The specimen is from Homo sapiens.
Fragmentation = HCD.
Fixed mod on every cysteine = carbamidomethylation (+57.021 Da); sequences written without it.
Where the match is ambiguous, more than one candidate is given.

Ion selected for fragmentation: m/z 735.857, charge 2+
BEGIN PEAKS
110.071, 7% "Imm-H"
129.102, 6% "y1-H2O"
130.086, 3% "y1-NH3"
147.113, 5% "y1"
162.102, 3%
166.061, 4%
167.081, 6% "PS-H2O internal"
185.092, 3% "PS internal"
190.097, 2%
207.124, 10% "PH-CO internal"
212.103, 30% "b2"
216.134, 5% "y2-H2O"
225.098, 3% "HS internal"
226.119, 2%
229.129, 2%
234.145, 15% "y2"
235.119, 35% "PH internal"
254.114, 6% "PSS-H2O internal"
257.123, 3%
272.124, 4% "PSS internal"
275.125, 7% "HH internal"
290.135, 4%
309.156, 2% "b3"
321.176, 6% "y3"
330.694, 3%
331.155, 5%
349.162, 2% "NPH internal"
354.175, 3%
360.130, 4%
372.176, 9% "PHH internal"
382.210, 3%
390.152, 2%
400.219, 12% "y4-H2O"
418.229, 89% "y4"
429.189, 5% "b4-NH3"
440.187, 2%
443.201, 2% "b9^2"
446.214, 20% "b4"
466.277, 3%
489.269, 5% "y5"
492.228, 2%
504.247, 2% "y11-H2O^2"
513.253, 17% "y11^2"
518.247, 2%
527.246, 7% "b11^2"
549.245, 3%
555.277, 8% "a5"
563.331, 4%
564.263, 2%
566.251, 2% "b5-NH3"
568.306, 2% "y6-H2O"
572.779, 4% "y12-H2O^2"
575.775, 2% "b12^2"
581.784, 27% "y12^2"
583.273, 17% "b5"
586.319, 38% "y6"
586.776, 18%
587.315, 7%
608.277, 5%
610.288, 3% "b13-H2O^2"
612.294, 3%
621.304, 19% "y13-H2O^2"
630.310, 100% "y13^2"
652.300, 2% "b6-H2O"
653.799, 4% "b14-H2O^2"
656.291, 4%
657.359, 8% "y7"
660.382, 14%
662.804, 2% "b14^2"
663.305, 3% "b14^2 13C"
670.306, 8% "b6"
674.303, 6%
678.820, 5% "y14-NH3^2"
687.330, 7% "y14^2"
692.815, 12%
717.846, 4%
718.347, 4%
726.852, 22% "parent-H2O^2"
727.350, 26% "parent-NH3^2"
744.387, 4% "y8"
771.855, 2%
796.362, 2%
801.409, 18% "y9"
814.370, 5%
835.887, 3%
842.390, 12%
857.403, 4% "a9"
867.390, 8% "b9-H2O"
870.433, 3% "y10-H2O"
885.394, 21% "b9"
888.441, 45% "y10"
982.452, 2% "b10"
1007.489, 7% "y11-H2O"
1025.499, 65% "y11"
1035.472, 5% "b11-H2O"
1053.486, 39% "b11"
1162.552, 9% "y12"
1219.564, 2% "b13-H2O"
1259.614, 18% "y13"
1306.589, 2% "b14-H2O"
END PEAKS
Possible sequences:
1. PNPHHSGSAPAPSSK 99%
PTMs: none
Formula: C62H95N21O21
Share of listed intensity explained: 85%
Bond coverage: 14 of 14
Protein: H2.0-like homeobox protein (HLX, Q14774)
Protein's organism: Homo sapiens
Observed mass: 1469.699 Da
Order not fixed by the main ion series: none